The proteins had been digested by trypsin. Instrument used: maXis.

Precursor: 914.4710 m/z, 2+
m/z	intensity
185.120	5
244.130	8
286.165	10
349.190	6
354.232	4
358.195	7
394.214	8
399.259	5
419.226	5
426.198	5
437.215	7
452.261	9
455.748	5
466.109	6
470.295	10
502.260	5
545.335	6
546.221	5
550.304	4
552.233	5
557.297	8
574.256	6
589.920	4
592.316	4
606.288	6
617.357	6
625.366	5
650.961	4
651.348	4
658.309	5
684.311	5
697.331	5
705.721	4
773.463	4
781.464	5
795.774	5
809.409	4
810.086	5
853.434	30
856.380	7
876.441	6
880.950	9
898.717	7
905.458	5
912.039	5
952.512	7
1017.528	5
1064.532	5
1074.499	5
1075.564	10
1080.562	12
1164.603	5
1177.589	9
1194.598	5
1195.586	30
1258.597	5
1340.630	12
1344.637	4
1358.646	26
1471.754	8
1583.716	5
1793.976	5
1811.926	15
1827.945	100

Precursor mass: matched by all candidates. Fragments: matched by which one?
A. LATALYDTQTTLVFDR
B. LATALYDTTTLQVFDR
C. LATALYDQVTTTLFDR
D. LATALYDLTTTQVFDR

C, LATALYDQVTTTLFDR.

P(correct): 99%
Fragment ions: y3 at 437.215, y4 at 550.304, y5 at 651.348, y7 at 853.434, y8 at 952.512, y9 at 1080.562, y10 at 1195.586, y11 at 1358.646, y12 at 1471.754, b5 at 470.295, b8 at 876.441, b11 at 1177.589, y11-H2O at 1340.630, prec-H2O++ at 905.458, prec at 1827.945, int(ATA) at 244.130